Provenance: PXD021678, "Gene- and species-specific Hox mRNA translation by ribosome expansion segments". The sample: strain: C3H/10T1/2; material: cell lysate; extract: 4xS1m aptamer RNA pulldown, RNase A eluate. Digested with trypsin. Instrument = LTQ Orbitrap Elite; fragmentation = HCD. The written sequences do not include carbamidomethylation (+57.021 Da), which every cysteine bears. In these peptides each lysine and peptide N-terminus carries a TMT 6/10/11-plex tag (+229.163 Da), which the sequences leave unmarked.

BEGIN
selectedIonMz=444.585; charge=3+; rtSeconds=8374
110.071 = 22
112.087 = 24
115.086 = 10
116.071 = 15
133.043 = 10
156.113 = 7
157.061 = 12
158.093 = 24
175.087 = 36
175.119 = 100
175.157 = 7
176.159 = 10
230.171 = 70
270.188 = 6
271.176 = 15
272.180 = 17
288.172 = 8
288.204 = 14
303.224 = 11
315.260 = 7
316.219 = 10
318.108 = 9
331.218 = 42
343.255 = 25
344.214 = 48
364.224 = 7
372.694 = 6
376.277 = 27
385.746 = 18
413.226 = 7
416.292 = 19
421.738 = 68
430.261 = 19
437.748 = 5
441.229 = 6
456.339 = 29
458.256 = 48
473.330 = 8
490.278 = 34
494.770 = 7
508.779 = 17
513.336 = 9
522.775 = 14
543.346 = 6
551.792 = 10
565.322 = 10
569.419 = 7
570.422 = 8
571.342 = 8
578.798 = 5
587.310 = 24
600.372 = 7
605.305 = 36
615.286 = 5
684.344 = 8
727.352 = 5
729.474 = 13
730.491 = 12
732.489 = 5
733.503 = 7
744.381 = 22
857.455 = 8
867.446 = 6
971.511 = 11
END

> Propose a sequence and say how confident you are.
1. NNLRDW[+15.9949]LR: fairly high, 90%

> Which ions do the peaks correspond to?
175.119 is y1, 230.171 is whole tag, 421.738 is b5^2, 458.256 is b2, 344.214 is b1, 605.305 is y4, 490.278 is y3, 158.093 is y1-17, 112.087 is immonium R-17, 744.381 is y5-17, 430.261 is a2, 271.176 is y2-17, 522.775 is b6^2, 288.204 is y2, 971.511 is y7-17, 316.219 is a1, 318.108 is int DW[+15.9949], 571.342 is b3, 413.226 is b5-17^2, 364.224 is b4^2, 494.770 is y7^2, 441.229 is b2-17, 372.694 is y5-17^2, 543.346 is a3, 437.748 is y6^2

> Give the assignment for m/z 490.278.
m/z 490.278 represents y3, namely the last 3 residues (WLR), charge 1+.

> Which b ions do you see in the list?
b1, b2, b3, b4, b5 and b6.

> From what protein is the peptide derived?
Large ribosomal subunit protein eL22 (Rpl22, P67984), residues 94 to 101 (not unique: other genes encoding it, 1).